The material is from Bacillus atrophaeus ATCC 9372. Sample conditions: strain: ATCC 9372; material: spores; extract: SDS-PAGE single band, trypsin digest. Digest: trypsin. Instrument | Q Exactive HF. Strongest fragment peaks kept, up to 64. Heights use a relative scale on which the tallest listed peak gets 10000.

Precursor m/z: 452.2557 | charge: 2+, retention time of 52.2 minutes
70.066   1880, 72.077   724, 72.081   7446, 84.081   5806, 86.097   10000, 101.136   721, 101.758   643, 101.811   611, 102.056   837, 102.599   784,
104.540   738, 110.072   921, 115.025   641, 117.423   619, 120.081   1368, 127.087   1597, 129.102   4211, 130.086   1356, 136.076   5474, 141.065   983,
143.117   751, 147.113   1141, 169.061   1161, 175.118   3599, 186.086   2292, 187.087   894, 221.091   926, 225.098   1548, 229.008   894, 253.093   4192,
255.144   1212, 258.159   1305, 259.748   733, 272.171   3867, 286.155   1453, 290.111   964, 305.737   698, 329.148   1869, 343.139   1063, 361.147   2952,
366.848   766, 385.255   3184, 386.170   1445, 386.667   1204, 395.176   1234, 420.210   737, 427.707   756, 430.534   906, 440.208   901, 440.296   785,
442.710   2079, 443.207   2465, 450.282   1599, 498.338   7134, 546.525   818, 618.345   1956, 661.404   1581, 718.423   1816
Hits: {"ANGYIIPR": "99%"}
Modifications: none; Formula: C41H66N12O11; Theoretical neutral mass: 902.4974 Da; Intensity explained: 40%; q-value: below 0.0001; Source protein: Cell wall endopeptidase (BATR1942_04180, A0ABN3Z7I6); Position in protein: 210-217
Fragment ions: {"immonium P": 70.07, "immonium L/I": 86.10, "immonium Y": 136.08, "b2-NH3": 169.06, "y1": 175.12, "b2": 186.09, "b3-H2O": 225.10, "y2-NH3": 255.14, "y2": 272.17, "y3": 385.26, "y4": 498.34, "y5": 661.40, "y6": 718.42}